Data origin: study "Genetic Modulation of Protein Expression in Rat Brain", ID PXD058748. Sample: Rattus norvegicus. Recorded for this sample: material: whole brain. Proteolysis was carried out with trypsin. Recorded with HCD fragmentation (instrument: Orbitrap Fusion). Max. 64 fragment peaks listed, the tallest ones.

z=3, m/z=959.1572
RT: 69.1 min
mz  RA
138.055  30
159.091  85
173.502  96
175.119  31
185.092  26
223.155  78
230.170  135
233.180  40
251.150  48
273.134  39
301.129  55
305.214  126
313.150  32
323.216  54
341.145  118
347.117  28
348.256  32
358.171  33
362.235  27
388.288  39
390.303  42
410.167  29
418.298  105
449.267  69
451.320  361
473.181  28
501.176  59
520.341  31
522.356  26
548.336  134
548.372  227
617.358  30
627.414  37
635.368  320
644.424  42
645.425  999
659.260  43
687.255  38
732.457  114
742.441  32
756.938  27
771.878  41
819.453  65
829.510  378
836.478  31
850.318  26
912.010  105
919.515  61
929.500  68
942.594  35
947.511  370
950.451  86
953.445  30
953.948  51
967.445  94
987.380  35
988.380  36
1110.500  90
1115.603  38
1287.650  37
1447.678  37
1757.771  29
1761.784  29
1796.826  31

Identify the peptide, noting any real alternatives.
[TMTpro]-GSVSPSQPAGDC[Carbamidomethyl]WYHIPSPPK[TMTpro] 0.99

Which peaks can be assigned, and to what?
imm W 159.091 | int(SP) 185.092 | int(HI-CO) 223.155 | int(HI) 251.150 | int(YH-CO) 273.134 | int(YH) 301.129 | cleaved tag 305.214 | int(PSQ) 313.150 | y3^2 323.216 | int(PAGD) 341.145 | int(C[Carbamidomethyl]W) 347.117 | b1 362.235 | b2 449.267 | y1 451.320 | int(PAGDC[Carbamidomethyl]) 501.176 | a3 520.341 | b3 548.336 | y2 548.372 | b4-H2O 617.358 | y3-H2O 627.414 | b4 635.368 | y3 645.425 | int(PAGDC[Carbamidomethyl]W) 687.255 | y4 732.457 | b6 819.453 | y5 829.510 | a7 919.515 | b7-H2O 929.500 | y6 942.594 | b7 947.511 | b15^2 967.445 | b9 1115.603 | b11 1287.650 | b12 1447.678 | b14 1796.826

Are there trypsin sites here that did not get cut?
No site was missed.